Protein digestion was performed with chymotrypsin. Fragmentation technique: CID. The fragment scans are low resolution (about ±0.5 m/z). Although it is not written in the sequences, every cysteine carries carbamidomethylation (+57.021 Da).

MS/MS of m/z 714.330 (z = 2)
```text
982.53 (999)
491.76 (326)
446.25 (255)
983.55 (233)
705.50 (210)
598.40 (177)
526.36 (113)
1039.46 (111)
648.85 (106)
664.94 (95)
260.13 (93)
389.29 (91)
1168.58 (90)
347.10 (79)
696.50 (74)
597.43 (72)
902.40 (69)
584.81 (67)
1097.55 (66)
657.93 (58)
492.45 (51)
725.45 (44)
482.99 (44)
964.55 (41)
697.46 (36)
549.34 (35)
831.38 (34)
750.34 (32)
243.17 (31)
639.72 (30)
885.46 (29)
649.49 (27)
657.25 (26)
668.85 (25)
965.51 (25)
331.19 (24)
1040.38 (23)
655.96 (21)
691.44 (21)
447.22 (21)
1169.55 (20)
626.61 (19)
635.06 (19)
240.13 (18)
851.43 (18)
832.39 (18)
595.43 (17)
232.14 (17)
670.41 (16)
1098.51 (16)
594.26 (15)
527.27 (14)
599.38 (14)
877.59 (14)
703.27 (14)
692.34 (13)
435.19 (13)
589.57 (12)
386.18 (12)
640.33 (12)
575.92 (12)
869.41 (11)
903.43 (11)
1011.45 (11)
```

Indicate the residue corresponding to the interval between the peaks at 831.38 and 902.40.
The observed gap, 71.02, agrees with the residue mass of alanine (A), 71.04.

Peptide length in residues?
Residue count: 12.

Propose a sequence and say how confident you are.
{"VCADPCQAHRTL": "99%"}

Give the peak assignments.
y8 982.53, y8(2+) 491.76, b4 446.25, y8 M+1 983.55, p-H2O(2+) 705.50, b10(2+) 598.40, y4 526.36, b9 1039.46, b11(2+) 648.85, y11(2+) 664.94, b2 260.13, y3 389.29, y10 1168.58, y5 597.43, b8 902.40, y10(2+) 584.81, y9 1097.55, y6 725.45, y8-H2O 964.55, y9(2+) 549.34, b7 831.38, b3 331.19, b9 M+1 1040.38, b4 M+1 447.22, y10 M+1 1169.55, b7 M+1 832.39, y9 M+1 1098.51, y4 M+1 527.27, b6 703.27, b8 M+1 903.43

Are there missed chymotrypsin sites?
There are none.